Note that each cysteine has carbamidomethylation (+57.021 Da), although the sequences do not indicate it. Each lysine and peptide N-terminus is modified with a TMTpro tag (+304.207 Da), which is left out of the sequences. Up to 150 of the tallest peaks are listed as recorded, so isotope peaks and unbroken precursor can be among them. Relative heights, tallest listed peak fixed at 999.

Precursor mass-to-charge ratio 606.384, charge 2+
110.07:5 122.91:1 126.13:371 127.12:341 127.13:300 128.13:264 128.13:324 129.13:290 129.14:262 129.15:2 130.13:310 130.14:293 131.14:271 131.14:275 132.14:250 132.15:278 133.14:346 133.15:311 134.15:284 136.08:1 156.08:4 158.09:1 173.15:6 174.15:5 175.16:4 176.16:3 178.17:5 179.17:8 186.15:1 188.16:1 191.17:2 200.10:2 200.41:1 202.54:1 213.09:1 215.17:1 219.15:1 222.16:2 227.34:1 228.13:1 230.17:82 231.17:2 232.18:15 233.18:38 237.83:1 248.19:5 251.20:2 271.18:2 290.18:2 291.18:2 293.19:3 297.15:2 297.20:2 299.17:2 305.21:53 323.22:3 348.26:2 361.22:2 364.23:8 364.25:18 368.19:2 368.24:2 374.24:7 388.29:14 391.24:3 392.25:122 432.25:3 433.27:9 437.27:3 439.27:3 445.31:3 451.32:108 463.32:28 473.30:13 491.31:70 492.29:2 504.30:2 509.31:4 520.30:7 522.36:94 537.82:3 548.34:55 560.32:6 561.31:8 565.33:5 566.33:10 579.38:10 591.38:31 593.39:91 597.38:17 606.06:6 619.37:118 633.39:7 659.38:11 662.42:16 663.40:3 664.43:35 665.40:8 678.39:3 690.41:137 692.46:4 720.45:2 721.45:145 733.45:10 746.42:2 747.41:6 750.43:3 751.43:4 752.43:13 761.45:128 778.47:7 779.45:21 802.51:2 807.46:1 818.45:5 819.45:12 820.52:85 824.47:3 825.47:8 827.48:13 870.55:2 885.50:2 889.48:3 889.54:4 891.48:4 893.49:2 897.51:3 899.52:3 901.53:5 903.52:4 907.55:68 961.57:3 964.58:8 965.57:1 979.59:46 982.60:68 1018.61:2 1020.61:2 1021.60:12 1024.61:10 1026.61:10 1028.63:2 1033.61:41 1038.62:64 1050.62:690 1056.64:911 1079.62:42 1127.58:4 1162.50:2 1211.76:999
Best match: SVGAAAK, probability 99%
PTMs: only the fixed ones | Formula: C41[13C]14H96N10[15N]4O15 | Theoretical neutral mass: 1210.7531 Da | Share of listed intensity explained: 74% | Protein match: Heat shock 70 kDa protein 4 (Hspa4, O88600) | Precursor neutral mass: 1210.753 Da | Order not shown by the fragments: none
Fragment assignments: prec (1211.76), tag reporter (126.13), tag reporter (133.14), tag reporter (127.12), tag reporter (128.13), tag reporter (133.15), tag reporter (130.13), tag reporter (127.13), tag reporter (130.14), tag reporter (129.13), tag reporter (134.15), tag reporter (132.15), tag reporter (131.14), tag reporter (131.14), tag reporter (128.13), tag reporter (129.14), tag reporter (132.14), y5 (721.45), b5 (690.41), b6 (761.45), b1 (392.25), b4 (619.37), y1 (451.32), y2 (522.36), y3 (593.39), y6 (820.52), b2 (491.31), b3 (548.34), tag ion (305.21), y4 (664.43), a4 (591.38), a2 (463.32), a1 (364.25), prec-H2O^2+ (597.38), a5 (662.42), b2-H2O (473.30), a6 (733.45), internal GAA (200.10), internal VGAA (299.17), internal VGA (228.13)

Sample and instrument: Sample organism: Rattus norvegicus. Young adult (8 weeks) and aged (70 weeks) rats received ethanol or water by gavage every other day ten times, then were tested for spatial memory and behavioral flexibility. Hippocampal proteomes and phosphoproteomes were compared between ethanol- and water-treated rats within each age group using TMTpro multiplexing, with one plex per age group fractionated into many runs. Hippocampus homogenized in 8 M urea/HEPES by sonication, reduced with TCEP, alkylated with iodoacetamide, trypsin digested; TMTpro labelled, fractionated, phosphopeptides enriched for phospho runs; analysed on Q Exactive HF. The sample: material: hippocampus; time: young adult (8 weeks old at start); tmt mix: ethanol gavage and water gavage rats; fraction: 8. Proteins were cut into peptides with trypsin. MS used: Q Exactive HF.